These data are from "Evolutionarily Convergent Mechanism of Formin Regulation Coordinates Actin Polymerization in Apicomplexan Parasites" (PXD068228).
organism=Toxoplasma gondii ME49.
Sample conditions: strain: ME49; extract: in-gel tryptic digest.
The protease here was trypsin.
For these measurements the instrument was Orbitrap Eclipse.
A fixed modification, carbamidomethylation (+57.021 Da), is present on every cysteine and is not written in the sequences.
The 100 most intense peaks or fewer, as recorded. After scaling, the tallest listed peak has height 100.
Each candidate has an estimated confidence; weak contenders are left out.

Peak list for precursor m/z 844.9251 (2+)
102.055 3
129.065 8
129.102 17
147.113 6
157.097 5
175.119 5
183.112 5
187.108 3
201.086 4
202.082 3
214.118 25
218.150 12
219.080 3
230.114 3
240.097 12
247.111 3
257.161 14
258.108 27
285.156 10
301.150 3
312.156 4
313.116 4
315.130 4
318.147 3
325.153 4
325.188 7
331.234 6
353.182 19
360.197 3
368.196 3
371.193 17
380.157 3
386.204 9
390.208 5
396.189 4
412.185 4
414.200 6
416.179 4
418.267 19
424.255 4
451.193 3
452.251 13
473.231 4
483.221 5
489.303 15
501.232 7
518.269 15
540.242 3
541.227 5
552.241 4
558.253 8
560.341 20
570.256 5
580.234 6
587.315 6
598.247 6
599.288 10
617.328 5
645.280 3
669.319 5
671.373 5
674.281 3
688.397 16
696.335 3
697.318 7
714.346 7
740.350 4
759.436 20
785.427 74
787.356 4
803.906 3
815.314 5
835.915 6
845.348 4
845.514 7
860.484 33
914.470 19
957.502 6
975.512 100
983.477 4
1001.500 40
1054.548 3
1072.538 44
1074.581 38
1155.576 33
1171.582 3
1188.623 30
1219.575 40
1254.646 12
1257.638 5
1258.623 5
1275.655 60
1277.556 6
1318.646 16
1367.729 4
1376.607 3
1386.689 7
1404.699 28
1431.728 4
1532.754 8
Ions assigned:
y1 175.119
y4 390.208
y6 518.269
y9 785.427
y10 914.470
y11 1001.500
y12 1072.538
y13 1219.575
y14 1318.646
y15 1431.728
b2 258.108
b3 371.193
y13-CH4SO 1155.576
y14-CH4SO 1254.646
y15-CH4SO 1367.729
b2-H2O 240.097
b3-H2O 353.182
b4-H2O 452.251
b5-H2O 599.288
a1 102.055
a2 230.114
precursor-H2O^2+ 835.915
internal VGAG 285.156
internal VM[+15.9949]A 318.147
internal PAVG 325.188
internal LVM[+15.9949] 360.197
Interpretation: EQLVM[+15.9949]ASEPAVGAGASR
Match confidence: confident
Mods: oxidation on M5
Formula: C69H117N21O26S
Error: +9.3 ppm
Matched intensity: 38%
Protein match: Transmembrane protein (TGME49_216060, A0A125YJI6)
Protein positions: 395-411
Species: Toxoplasma gondii
Precursor neutral mass: 1687.836 Da
Order not fixed by the main ion series: E1-Q2, P9-V11, G12-A13, G14-S16